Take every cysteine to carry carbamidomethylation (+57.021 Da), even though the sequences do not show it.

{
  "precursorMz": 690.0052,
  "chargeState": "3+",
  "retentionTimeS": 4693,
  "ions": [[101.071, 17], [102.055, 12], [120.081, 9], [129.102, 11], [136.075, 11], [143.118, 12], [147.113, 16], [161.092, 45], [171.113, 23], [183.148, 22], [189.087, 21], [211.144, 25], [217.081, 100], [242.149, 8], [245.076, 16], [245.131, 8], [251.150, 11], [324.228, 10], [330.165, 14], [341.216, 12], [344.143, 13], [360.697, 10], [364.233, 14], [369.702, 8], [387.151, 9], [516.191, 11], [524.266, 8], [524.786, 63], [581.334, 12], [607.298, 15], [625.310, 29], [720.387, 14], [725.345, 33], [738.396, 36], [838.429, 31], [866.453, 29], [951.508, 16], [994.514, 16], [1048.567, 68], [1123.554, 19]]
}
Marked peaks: 161.092 y2 +AA, 251.150 b2 +HL, 364.233 b3 +I, 524.266 b4 +C, 625.310 b5 +T, 738.396 b6 +L, 369.702 b6++, 866.453 b7 +Q, 994.514 b8 +Q, 1123.554 b9 +E, 242.149 y3-H2O, 607.298 b5-H2O, 720.387 b6-H2O, 360.697 b6-H2O++, 341.216 internal-VAVA, 344.143 internal-VDE, 387.151 internal-N[+0.9840]GVD, 101.071 imm. Q, 102.055 imm. E
Possible identities:
1. HLICTLQQEN[+0.9840]GVDEVAVAA (strong, 85%)
PTMs: deamidation on N10 | Elemental formula: C87H142N24O32S | Theoretical neutral mass: 2066.9943 Da | Precursor error: -0.2 ppm | Matched intensity: 38% | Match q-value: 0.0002 | From protein: Glycine cleavage system P protein (AXG93_1062s1130, A0A176W5Y8) | Location: 1025-1043 | Organism: Marchantia polymorpha | Observed mass: 2066.994 Da | Residues whose order the peaks leave open: H1-L2, N10-V17

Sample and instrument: The sample comes from Marchantia polymorpha. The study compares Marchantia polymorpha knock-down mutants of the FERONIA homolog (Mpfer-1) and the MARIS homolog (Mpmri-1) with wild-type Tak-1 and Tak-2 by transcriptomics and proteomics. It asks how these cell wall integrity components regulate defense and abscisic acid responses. Experimental condition: run type: fraction series; material: thallus with rhizoids; pooled conditions: Tak-1, Tak-2, Mpfer-1, Mpmri-1; extract: strong cation exchange fractionation; fraction: SCX fraction 5. Proteins were proteolysed with trypsin. Spectra were recorded on Q Exactive Plus using HCD fragmentation.